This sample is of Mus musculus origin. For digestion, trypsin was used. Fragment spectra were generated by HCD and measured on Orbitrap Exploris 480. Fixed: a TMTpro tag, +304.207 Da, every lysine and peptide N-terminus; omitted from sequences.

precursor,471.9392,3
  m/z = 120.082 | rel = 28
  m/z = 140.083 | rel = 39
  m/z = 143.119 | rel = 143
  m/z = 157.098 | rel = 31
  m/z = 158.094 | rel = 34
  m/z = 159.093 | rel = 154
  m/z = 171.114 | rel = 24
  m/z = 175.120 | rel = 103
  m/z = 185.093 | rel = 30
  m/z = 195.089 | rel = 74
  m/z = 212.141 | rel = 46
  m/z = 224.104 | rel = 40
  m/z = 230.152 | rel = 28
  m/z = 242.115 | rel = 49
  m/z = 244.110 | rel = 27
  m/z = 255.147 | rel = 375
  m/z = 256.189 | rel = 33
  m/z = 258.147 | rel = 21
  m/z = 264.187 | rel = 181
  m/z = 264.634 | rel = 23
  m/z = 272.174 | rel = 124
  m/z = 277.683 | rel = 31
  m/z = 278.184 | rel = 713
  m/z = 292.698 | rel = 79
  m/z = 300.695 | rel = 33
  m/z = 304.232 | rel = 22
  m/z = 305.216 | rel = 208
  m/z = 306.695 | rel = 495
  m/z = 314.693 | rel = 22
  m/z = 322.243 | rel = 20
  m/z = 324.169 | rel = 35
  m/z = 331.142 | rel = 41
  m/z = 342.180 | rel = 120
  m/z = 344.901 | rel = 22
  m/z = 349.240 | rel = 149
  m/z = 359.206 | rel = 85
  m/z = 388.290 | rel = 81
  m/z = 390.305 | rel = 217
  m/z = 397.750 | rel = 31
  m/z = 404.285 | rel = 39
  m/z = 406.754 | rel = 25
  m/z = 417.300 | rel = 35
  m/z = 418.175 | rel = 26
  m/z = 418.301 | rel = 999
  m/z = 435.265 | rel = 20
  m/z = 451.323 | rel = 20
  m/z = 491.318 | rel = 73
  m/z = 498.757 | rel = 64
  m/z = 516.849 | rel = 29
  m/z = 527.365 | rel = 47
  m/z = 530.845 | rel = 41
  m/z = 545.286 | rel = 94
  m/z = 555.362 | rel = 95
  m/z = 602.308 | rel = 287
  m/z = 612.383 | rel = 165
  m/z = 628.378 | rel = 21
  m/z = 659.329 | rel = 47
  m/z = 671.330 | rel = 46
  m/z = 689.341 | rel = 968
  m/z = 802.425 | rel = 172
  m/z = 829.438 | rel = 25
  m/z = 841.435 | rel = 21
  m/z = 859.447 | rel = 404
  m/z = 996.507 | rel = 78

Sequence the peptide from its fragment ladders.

The neutral mass of the precursor (m/z 471.9392, 3+) is 1412.796 Da.

In the y series, reading runs from the C-terminus and begins at water plus a proton (19.018):
y1 175.120: +156.102 = R
y2 272.174: +97.054 = P
y3 359.206: +87.032 = S
y4 545.286: +186.080 = W
y5 602.308: +57.022 = G
y6 689.341: +87.033 = S
y7 802.425: +113.084 = L/I
y8 859.447: +57.022 = G
y9 996.507: +137.060 = H
Taking the last y ion from MH+ leaves 417.30 = L/I with the terminal +304.21

Here is the b series, read from the N-terminus and starting from a proton (1.007):
b1 418.301: +417.294 = L/I with the terminal +304.21
b2 555.362: +137.061 = H
b3 612.383: +57.021 = G

The peptide LHGISGWSPR is the match, with a theoretical mass of 1412.785 Da. The mass differences alone cannot distinguish L from I.

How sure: 0.99
Fragment annotation: 143.119 [internal GI-28] | 157.098 [internal SP-28] | 158.094 [y1-17] | 159.093 [W immonium] | 171.114 [internal GI] | 175.120 [y1] | 185.093 [internal SP] | 195.089 [internal HG] | 244.110 [internal GW] | 255.147 [y2-17] | 258.147 [internal GIS] | 264.634 [y4-17^2+] | 272.174 [y2] | 278.184 [b2^2+] | 305.216 [intact tag] | 306.695 [b3^2+] | 331.142 [internal SGW] | 342.180 [y3-17] | 359.206 [y3] | 390.305 [a1] | 397.750 [b5-18^2+] | 406.754 [b5^2+] | 418.175 [internal SGWS] | 418.301 [b1] | 435.265 [b6^2+] | 498.757 [y9^2+] | 527.365 [a2] | 545.286 [y4] | 555.362 [b2] | 602.308 [y5] | 612.383 [b3] | 671.330 [y6-18] | 689.341 [y6] | 802.425 [y7] | 841.435 [y8-18] | 859.447 [y8] | 996.507 [y9]